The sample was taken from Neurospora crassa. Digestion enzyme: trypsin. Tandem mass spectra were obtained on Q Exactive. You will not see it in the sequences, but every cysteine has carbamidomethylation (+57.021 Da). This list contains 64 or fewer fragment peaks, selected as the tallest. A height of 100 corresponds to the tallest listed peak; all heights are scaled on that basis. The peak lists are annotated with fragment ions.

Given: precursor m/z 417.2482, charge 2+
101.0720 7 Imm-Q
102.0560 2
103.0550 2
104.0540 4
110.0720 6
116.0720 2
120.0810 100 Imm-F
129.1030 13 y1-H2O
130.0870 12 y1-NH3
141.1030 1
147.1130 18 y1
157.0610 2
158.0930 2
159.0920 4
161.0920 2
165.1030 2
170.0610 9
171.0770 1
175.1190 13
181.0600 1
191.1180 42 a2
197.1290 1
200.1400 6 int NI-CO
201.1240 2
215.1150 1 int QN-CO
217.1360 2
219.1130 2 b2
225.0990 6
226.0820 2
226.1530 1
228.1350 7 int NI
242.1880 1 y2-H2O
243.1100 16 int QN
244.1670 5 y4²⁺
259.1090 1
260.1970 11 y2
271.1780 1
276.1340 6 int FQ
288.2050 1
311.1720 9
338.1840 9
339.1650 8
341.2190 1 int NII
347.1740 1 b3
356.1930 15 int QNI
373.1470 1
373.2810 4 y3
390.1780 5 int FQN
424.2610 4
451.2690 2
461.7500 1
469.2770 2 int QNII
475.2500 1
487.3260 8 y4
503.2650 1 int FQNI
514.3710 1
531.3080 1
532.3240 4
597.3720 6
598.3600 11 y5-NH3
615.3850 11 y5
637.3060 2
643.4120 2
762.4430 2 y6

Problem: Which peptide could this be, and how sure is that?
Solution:
1. AFQNIIK - 99%

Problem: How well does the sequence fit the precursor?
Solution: Against the calculated m/z of 417.2476, the error is +1.4 ppm.

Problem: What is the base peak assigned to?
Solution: That's Imm-F at m/z 120.0810, in other words the immonium ion of phenylalanine.

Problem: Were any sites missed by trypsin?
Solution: No site was missed.

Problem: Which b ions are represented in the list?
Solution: b2 and b3.